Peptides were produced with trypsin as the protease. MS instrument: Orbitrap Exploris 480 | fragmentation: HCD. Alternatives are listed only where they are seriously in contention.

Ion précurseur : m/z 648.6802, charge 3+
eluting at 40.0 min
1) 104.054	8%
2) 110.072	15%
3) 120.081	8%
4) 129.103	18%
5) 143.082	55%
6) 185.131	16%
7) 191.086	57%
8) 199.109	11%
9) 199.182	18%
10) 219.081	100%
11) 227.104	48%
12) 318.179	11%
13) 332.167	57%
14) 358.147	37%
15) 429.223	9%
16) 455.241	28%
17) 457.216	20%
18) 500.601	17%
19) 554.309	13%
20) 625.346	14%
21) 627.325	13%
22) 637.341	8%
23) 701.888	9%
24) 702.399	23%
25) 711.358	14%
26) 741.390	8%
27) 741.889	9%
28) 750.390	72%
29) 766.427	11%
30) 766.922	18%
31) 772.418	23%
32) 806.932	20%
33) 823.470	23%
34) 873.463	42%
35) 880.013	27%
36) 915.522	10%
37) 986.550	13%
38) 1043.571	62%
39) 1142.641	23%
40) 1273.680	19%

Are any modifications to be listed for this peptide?
No, none.

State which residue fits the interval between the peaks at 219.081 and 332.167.
For a gap of 113.086, the match is leucine or isoleucine (L/I), with residue mass 113.084.

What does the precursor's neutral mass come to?
(m/z − 1.00728) × 3 = 1943.019 Da.

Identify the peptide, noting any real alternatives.
SMILPEMVGLTFAVHNGK
Match confidence: 0.99

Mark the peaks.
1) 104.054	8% imm(M)
2) 110.072	15% imm(H)
3) 120.081	8% imm(F)
4) 129.103	18% y1-H2O
5) 143.082	55% n/a
6) 185.131	16% n/a
7) 191.086	57% a2
8) 199.109	11% internal PE-CO
9) 199.182	18% n/a
10) 219.081	100% b2
11) 227.104	48% internal PE
12) 318.179	11% y3
13) 332.167	57% b3
14) 358.147	37% internal PEM
15) 429.223	9% n/a
16) 455.241	28% y4
17) 457.216	20% internal PEMV
18) 500.601	17% n/a
19) 554.309	13% y5
20) 625.346	14% y6
21) 627.325	13% internal PEMVGL
22) 637.341	8% y12++
23) 701.888	9% n/a
24) 702.399	23% n/a
25) 711.358	14% n/a
26) 741.390	8% y14-H2O++
27) 741.889	9% y14-H2O++ isotope
28) 750.390	72% y14++
29) 766.427	11% n/a
30) 766.922	18% n/a
31) 772.418	23% y7
32) 806.932	20% y15++
33) 823.470	23% n/a
34) 873.463	42% y8
35) 880.013	27% n/a
36) 915.522	10% n/a
37) 986.550	13% y9
38) 1043.571	62% y10
39) 1142.641	23% y11
40) 1273.680	19% y12

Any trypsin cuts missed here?
Missed cleavages: none.